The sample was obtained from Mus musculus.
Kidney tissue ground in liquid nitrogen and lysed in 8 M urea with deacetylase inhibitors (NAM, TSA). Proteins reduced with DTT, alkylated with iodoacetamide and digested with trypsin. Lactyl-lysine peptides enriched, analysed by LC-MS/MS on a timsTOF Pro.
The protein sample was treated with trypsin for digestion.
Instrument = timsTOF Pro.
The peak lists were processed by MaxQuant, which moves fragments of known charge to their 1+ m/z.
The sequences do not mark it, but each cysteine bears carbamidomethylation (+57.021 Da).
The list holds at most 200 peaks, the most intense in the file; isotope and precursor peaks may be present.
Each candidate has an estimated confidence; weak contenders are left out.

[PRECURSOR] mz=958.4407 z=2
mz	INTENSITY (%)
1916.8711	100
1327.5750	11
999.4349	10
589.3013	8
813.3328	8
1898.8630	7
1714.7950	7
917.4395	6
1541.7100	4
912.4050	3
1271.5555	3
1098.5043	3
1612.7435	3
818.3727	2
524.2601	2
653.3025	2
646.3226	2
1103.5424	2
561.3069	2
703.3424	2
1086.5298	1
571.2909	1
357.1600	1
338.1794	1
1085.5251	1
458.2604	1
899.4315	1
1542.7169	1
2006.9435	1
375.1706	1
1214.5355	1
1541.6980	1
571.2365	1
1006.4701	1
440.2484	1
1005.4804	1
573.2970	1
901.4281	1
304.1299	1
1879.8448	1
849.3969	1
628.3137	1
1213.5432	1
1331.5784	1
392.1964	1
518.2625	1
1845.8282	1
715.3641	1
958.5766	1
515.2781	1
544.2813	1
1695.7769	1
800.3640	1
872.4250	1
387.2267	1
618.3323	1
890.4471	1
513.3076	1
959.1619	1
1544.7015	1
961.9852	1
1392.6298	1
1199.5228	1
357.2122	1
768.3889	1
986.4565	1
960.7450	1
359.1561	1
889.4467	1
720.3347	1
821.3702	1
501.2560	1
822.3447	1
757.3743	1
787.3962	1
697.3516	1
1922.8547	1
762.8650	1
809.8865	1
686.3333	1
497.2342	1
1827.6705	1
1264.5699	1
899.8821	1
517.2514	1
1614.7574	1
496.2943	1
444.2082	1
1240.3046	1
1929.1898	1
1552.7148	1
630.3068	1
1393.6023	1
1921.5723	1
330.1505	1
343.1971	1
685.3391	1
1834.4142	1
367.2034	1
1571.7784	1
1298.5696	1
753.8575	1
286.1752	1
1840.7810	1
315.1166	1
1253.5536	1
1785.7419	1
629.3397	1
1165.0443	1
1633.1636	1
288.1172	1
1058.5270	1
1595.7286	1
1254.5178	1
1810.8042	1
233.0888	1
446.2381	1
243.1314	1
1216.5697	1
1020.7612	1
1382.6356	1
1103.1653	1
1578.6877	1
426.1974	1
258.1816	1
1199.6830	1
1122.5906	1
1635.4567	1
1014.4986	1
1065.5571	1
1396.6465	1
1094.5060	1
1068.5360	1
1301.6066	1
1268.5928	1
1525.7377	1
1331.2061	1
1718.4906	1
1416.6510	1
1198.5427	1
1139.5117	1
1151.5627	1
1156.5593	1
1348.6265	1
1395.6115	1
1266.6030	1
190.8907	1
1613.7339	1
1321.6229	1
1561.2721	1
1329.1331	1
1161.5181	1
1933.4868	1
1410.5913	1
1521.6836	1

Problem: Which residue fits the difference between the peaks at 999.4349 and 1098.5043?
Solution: gap=99.0694; residue=valine (V); residue mass=99.0684

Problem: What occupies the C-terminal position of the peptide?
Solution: The residue is arginine (R).

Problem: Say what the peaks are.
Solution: internal-VSV at 286.1752, b3 at 304.1299, y2 at 338.1794, internal-AK(hib)G at 343.1971, b4-H2O at 357.1600, internal-GDVS at 359.1561, b4 at 375.1706, internal-TAK(hib) at 387.2267, internal-K(hib)GGD at 444.2082, internal-MTAK(hib) at 518.2625, y3 at 524.2601, a5 at 561.3069, b5-H2O at 571.2909, b5 at 589.3013, a6 at 618.3323, b6-H2O at 628.3137, b6 at 646.3226, y4 at 653.3025, b7-H2O at 685.3391, b7 at 703.3424, b8-H2O at 800.3640, y5 at 813.3328, b8 at 818.3727, a9 at 889.4467, b9-H2O at 899.4315, y6 at 912.4050, b9 at 917.4395, b10-H2O at 986.4565, y7 at 999.4349, b11-H2O at 1085.5251, b11-H2O isotope at 1086.5298, y8 at 1098.5043, b11 at 1103.5424, y9 at 1213.5432, y11 at 1327.5750, b13 at 1392.6298, y12 at 1541.7100, y12 isotope at 1542.7169, b14 at 1578.6877, y13-NH3 at 1595.7286, y13 at 1612.7435, y13 isotope at 1613.7339, y14-H2O at 1695.7769

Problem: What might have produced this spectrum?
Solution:
#1 AMTAK(hib)GGDVSVCEWYR (confidence 0.90)

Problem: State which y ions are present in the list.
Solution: y2, y3, y4, y5, y6, y7, y8, y9, y11, y12 and y13.

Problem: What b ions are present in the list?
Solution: b3, b4, b5, b6, b7, b8, b9, b11, b13 and b14.

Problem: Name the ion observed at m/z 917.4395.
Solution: m/z 917.4395 is labelled b9, which refers to the first 9 residues (AMTAKGGDV), charge 1+.